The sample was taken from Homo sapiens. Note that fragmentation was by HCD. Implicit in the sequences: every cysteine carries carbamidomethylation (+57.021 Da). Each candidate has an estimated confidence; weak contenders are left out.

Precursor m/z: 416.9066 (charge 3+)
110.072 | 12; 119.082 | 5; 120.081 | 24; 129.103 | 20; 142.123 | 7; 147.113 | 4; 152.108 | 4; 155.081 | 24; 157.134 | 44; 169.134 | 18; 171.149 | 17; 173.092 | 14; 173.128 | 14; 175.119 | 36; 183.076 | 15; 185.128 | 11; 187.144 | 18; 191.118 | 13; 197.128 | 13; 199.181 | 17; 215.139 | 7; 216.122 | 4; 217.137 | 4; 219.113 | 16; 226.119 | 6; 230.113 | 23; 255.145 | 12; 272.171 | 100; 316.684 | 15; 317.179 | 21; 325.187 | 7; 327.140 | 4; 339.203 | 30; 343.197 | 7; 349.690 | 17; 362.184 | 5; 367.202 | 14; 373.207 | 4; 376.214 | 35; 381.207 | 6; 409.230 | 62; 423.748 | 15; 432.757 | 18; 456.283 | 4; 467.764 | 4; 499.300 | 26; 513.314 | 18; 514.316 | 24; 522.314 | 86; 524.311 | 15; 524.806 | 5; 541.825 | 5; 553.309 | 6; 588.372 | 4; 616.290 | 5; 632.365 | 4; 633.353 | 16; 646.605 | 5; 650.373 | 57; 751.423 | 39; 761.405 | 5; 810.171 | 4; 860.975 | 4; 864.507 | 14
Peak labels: 110.072 imm. H, 157.134 int. AI-CO, 173.092 a2+, 175.119 y1+, 183.076 b2-H2O+, 185.128 int. AI, 187.144 int. LT-CO, 197.128 int. LT-H2O, 215.139 int. LT, 230.113 int. TQ, 255.145 y2-NH3+, 272.171 y2+, 317.179 y5-NH3++, 325.187 int. LTQ-H2O, 343.197 int. LTQ, 367.202 b4-H2O+, 376.214 y6++, 409.230 y3+, 423.748 y7-H2O++, 432.757 y7++, 456.283 int. ILTQ, 522.314 y4+, 650.373 y5+, 751.423 y6+, 864.507 y7+
Possible identities:
* EAAILTQLHPR [99%]
Formula: C55H93N17O16
Error: -0.5 ppm
Cleavages seen: 7 of 10
Neutral mass: 1247.698 Da